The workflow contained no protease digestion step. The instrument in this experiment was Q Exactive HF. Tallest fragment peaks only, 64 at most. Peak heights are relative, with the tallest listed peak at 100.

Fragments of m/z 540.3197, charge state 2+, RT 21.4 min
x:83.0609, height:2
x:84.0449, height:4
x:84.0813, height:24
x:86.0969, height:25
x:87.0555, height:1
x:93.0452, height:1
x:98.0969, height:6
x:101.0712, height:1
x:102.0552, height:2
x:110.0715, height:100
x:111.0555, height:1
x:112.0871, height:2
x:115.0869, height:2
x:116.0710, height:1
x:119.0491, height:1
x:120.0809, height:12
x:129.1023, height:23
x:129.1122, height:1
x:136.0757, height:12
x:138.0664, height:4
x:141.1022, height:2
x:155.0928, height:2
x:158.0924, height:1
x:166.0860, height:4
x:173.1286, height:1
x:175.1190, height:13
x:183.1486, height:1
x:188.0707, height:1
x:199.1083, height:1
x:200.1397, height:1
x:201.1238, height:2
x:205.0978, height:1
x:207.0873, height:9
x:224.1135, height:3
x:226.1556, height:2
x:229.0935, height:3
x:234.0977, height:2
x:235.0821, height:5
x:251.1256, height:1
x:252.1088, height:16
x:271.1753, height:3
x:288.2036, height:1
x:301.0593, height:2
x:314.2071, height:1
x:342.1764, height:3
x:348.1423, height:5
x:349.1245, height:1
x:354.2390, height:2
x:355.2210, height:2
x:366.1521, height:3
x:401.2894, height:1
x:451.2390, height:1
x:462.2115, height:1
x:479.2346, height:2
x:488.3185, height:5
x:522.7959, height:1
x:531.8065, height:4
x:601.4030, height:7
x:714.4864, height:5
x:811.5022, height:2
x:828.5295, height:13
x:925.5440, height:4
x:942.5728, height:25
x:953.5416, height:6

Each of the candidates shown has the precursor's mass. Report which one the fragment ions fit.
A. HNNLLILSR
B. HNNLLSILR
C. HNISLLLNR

Pick B, HNNLLSILR. Matched b and y ion counts: 9 for A, 11 for B and 4 for C.

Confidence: confident, 99%
Fragment matches: 86.0969 imm. L/I; 87.0555 imm. N; 110.0715 imm. H; 112.0871 imm. R-NH3; 129.1122 imm. R; 158.0924 y(1)-NH3; 173.1286 int. LS-CO; 175.1190 y(1); 201.1238 int. LS; 224.1135 a(2); 229.0935 int. NN; 234.0977 b(2)-H2O; 235.0821 b(2)-NH3; 252.1088 b(2); 271.1753 y(2)-NH3; 288.2036 y(2); 314.2071 int. LLS; 342.1764 int. NNL; 348.1423 b(3)-H2O; 349.1245 b(3)-NH3; 366.1521 b(3); 401.2894 y(3); 451.2390 a(4); 462.2115 b(4)-NH3; 479.2346 b(4); 488.3185 y(4); 531.8065 precursor-NH3++; 601.4030 y(5); 714.4864 y(6); 811.5022 y(7)-NH3; 828.5295 y(7); 925.5440 y(8)-NH3; 942.5728 y(8)